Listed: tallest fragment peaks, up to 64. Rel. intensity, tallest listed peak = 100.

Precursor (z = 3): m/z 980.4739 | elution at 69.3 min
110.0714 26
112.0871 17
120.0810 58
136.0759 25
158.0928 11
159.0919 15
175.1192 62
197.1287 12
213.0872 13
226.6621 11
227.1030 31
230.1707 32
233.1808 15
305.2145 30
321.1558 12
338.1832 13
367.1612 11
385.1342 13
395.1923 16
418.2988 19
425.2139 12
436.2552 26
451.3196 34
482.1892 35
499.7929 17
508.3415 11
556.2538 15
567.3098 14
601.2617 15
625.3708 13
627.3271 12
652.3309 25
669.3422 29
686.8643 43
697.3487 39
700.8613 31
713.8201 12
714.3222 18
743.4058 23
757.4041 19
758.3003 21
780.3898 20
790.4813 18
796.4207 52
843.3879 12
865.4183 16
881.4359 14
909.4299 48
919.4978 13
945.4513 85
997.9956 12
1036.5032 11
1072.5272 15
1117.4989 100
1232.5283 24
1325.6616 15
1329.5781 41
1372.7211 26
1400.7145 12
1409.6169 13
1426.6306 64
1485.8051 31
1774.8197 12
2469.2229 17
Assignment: [+304.2071]-FDNDRTISFIPPDGDFELMSYR [very strong, 99%]
Elemental formula: C126[13C]7H196N30[15N]2O41S | Calculated mass: 2938.4132 Da | Mass error: -4.5 ppm | Share of listed intensity explained: 55% | Bonds covered: 14 of 21 | Precursor neutral mass: 2938.400 Da
Interpreted peaks:
110.0714 26 n/a
112.0871 17 immonium R-NH3
120.0810 58 immonium F
136.0759 25 immonium Y
158.0928 11 y1-NH3
159.0919 15 n/a
175.1192 62 y1
197.1287 12 n/a
213.0872 13 internal PD
226.6621 11 n/a
227.1030 31 n/a
230.1707 32 n/a
233.1808 15 n/a
305.2145 30 tag ion
321.1558 12 y2-NH3
338.1832 13 y2
367.1612 11 internal PPDG
385.1342 13 internal PDGD
395.1923 16 n/a
418.2988 19 n/a
425.2139 12 y3
436.2552 26 n/a
451.3196 34 n/a
482.1892 35 internal PPDGD
499.7929 17 n/a
508.3415 11 n/a
556.2538 15 y4
567.3098 14 b2
601.2617 15 n/a
625.3708 13 n/a
627.3271 12 b8 2+
652.3309 25 n/a
669.3422 29 y5
686.8643 43 n/a
697.3487 39 n/a
700.8613 31 b9 2+
713.8201 12 y12 2+
714.3222 18 y12 2+ iso1
743.4058 23 n/a
757.4041 19 b10 2+
758.3003 21 n/a
780.3898 20 n/a
790.4813 18 n/a
796.4207 52 n/a
843.3879 12 n/a
865.4183 16 n/a
881.4359 14 n/a
909.4299 48 n/a
919.4978 13 n/a
945.4513 85 y7
997.9956 12 b15 2+
1036.5032 11 b6-NH3
1072.5272 15 y18 2+
1117.4989 100 y9
1232.5283 24 y10
1325.6616 15 n/a
1329.5781 41 y11
1372.7211 26 a9
1400.7145 12 b9
1409.6169 13 y12-NH3
1426.6306 64 y12
1485.8051 31 n/a
1774.8197 12 n/a
2469.2229 17 n/a

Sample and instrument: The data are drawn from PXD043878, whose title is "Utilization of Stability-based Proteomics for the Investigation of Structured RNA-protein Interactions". The analysed material came from Homo sapiens. The sample: strain: LNCaP; material: nuclear lysate. Digestion: trypsin. Acquired on Orbitrap Exploris 480 with HCD.